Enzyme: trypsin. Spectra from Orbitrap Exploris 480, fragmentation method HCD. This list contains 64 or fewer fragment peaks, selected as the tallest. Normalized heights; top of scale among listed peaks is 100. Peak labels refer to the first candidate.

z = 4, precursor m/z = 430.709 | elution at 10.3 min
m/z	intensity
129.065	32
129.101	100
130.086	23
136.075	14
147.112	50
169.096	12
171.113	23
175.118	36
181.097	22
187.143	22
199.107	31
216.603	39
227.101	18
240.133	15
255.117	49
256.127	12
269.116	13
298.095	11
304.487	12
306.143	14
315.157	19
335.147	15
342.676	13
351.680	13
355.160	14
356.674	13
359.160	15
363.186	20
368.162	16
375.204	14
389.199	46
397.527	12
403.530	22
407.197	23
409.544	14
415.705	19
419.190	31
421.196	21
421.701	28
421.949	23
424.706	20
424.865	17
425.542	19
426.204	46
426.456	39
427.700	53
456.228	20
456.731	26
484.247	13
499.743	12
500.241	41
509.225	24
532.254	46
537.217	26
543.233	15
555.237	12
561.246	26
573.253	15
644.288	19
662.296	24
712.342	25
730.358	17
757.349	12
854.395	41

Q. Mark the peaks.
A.
mz,ion
147.112,y1 +K
363.186,y3 +SE
500.241,y4 +H
757.349,y6 +EQ
854.395,y7 +P
427.700,y7^2+
484.247,y8^2+ +L
389.199,y10^3+ +PT
555.237,b4
129.101,y1-H2O
130.086,y1-NH3
306.143,y5-NH3^2+
419.190,y7-NH3^2+
240.133,b2-H2O
537.217,b4-H2O
269.116,b4-H2O^2+
368.162,b6-H2O^2+
424.706,b7-H2O^2+
426.204,parent-H2O^4+
426.456,parent-NH3^4+
355.160,internal PEQ

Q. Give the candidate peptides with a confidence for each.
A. EKC[Carbamidomethyl]HPTLPEQHSEK (99%)

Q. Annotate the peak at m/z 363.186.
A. m/z 363.186, ion y3, the last 3 residues (SEK), charge 1+.